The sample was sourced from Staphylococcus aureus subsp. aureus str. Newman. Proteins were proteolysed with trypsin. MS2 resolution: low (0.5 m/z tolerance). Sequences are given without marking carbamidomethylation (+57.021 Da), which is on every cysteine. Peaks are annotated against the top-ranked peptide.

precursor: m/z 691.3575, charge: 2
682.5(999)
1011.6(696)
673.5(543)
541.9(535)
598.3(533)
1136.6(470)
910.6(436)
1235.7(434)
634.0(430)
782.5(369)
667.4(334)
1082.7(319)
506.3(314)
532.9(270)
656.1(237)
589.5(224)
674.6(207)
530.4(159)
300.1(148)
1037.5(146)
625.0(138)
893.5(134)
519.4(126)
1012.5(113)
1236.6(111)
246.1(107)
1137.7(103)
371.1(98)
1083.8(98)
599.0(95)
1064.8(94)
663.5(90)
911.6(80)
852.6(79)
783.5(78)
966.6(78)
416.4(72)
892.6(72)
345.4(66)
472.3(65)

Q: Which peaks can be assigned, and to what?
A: 246.1: y2 +VK; 345.4: y3 +V; 416.4: y4 +A; 530.4: y5 +N; 667.4: y6 +H; 782.5: y7 +D; 910.6: y8 +Q; 1011.6: y9 +T; 506.3: y9^2+; 1082.7: y10 +A; 541.9: y10^2+; 598.3: y11^2+ +L; 634.0: y12^2+ +A; 300.1: b3 +DAL; 371.1: b4 +A; 472.3: b5 +T; 852.6: b8 +QDH; 966.6: b9 +N; 1037.5: b10 +A; 519.4: b10^2+; 1136.6: b11 +V; 1235.7: b12 +V; 892.6: y8-H2O; 893.5: y8-NH3; 532.9: y10-H2O^2+; 589.5: y11-H2O^2+; 625.0: y12-H2O^2+; 682.5: parent-H2O^2+; 783.5: y7 isotope; 911.6: y8 isotope; 1012.5: y9 isotope; 1083.8: y10 isotope; 1137.7: b11 isotope; 1236.6: b12 isotope

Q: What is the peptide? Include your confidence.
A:
* DALATQDHNAVVK (99%)

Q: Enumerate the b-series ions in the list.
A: b3, b4, b5, b8, b9, b10, b11 and b12.

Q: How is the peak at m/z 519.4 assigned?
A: Identity of m/z 519.4: b10^2+ - the first 10 residues (DALATQDHNA), charge 2+.

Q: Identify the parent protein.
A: Zinc-containing alcohol dehydrogenase superfamily protein (NWMN_2272, A0A0H3KA68), residues 48 to 60.

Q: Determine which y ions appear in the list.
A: y2, y3, y4, y5, y6, y7, y8, y9, y10, y11 and y12.